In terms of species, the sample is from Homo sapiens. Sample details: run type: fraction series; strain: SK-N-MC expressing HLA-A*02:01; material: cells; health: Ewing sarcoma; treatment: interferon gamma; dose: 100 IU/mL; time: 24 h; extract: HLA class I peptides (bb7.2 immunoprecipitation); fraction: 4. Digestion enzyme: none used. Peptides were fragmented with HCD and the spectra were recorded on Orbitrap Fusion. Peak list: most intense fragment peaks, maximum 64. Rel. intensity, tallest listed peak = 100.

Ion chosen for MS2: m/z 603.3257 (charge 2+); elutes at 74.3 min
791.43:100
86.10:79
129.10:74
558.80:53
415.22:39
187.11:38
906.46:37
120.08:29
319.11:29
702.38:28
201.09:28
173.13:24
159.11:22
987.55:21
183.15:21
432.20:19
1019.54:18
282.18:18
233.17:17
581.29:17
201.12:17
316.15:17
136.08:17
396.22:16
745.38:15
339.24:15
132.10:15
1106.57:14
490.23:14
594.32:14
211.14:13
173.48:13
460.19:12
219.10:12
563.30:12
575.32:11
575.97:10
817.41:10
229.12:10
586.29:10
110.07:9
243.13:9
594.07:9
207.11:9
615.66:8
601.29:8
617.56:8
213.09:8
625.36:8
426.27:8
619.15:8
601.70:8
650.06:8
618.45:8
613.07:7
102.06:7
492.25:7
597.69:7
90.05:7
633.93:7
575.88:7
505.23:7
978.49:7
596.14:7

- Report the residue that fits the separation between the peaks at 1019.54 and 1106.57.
  A difference of 87.03 is observed; it matches serine (S), residue mass 87.03.

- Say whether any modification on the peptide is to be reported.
  No, none.

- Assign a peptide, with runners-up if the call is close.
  {"VSLDPIKSFEA": "99%"}

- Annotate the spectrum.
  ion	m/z
y7	791.43
immonium L/I	86.10
b10(2+)	558.80
b4	415.22
b2	187.11
y8	906.46
immonium F	120.08
int. PIKSFE	702.38
y2-H2O	201.09
int. SL-CO	173.13
a2	159.11
b9	987.55
int. PI-CO	183.15
y9	1019.54
b3-H2O	282.18
y5	581.29
int. SL	201.12
int. SLD	316.15
y7(2+)	396.22
int. PIK	339.24
y10	1106.57
precursor-H2O(2+)	594.32
int. PI	211.14
y2	219.10
int. LD	229.12
int. DP	213.09
b6	625.36
int. PIKS	426.27
immonium E	102.06
int. KSFE	492.25
y1	90.05

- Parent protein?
  Serine-threonine kinase receptor-associated protein (STRAP, Q9Y3F4), residues 212 to 222.

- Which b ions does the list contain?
  b2, b4, b6, b9 and b10.